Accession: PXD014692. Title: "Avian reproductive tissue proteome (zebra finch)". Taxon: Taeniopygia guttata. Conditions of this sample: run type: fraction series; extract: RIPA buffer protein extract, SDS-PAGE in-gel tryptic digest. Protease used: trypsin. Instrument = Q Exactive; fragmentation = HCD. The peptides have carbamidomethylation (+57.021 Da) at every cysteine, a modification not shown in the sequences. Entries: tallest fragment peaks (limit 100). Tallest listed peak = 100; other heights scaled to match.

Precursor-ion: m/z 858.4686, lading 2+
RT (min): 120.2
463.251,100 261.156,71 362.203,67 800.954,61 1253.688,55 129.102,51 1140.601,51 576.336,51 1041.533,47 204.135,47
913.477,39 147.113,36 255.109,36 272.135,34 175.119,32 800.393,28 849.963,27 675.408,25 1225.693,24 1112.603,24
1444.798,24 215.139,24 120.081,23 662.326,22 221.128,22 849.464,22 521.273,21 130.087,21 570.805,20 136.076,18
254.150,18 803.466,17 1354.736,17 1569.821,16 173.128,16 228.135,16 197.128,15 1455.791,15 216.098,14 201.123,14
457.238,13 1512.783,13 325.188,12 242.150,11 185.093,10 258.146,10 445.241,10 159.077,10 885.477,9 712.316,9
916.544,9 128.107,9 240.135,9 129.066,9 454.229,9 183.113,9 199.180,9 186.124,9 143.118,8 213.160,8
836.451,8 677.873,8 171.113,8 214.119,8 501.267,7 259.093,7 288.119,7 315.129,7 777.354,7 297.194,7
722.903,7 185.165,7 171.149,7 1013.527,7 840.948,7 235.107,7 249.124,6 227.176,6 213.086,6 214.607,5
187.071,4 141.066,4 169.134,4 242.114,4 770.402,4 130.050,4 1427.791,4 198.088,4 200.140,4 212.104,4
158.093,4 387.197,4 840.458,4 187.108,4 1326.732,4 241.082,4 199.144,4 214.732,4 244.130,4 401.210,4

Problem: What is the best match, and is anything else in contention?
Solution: {"DRPSSGSLIQVITTGGK": "99%"}

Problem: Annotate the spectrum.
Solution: 147.113 [y1+] | 204.135 [y2+] | 261.156 [y3+] | 362.203 [y4+] | 463.251 [y5+] | 576.336 [y6+] | 675.408 [y7+] | 803.466 [y8+] | 916.544 [y9+] | 1444.798 [y15+] | 722.903 [y15++] | 800.954 [y16++] | 272.135 [b2+] | 800.393 [b8+] | 913.477 [b9+] | 457.238 [b9++] | 1041.533 [b10+] | 521.273 [b10++] | 1140.601 [b11+] | 570.805 [b11++] | 1253.688 [b12+] | 1354.736 [b13+] | 677.873 [b13++] | 1455.791 [b14+] | 1512.783 [b15+] | 1569.821 [b16+] | 129.102 [y1-H2O+] | 130.087 [y1-NH3+] | 186.124 [y2-H2O+] | 187.108 [y2-NH3+] | 244.130 [y3-NH3+] | 445.241 [y5-H2O+] | 1427.791 [y15-NH3+] | 255.109 [b2-NH3+] | 885.477 [a9+] | 1112.603 [a11+] | 1225.693 [a12+] | 1326.732 [a13+] | 849.464 [precursor-H2O++] | 849.963 [precursor-NH3++] | 141.066 [TG-H2O internal] | 159.077 [TG internal] | 173.128 [SL-CO internal] | 183.113 [SL-H2O internal] | 185.093 [PS internal] | 185.165 [VI-CO internal] | 197.128 [IT-H2O internal] | 198.088 [TGG-H2O internal] | 199.180 [LI-CO internal] | 200.140 [QV-CO internal] | 201.123 [SL internal] | 213.160 [VI internal] | 215.139 [IT internal] | 216.098 [TGG internal] | 227.176 [LI internal] | 228.135 [QV internal] | 240.135 [GSL-H2O internal] | 242.150 [IQ internal] | 258.146 [GSL internal]

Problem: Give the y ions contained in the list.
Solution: y1, y2, y3, y4, y5, y6, y7, y8, y9, y15 and y16.

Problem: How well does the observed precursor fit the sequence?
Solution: The error is +0.7 ppm, given a calculated m/z of 858.4680.

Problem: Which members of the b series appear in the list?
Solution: b2, b8, b9, b10, b11, b12, b13, b14, b15 and b16.

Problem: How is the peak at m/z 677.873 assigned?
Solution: m/z 677.873, ion b13++, the first 13 residues (DRPSSGSLIQVIT), charge 2+.